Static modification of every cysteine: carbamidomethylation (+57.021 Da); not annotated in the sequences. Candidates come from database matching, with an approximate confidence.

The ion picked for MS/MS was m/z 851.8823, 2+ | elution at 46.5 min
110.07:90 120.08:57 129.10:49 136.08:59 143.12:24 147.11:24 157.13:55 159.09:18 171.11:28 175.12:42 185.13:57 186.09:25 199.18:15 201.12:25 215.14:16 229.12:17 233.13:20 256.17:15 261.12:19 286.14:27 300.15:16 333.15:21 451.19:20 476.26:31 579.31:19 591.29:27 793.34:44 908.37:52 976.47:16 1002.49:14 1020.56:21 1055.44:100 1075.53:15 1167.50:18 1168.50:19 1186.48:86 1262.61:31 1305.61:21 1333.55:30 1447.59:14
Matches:
1) ALANFMFDSDDAMVR | almost certain
Mass error: +0.6 ppm; Intensity explained: 49%; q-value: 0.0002; Precursor neutral mass: 1701.750 Da
Ions assigned: 120.08: imm. F | 157.13: a2 | 175.12: y1 | 185.13: b2 | 186.09: internal AN | 333.15: internal ANF | 476.26: y4 | 591.29: y5 | 793.34: y7 | 908.37: y8 | 1055.44: y9 | 1186.48: y10 | 1333.55: y11 | 1447.59: y12

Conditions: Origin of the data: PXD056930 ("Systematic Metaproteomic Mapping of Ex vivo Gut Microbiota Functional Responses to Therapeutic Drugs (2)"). Recorded for this sample: organism: human gut metagenome; material: feces (ex vivo cultured gut microbiota). Peptides were generated by digestion with trypsin. Data were collected with HCD fragmentation on Orbitrap Exploris 480.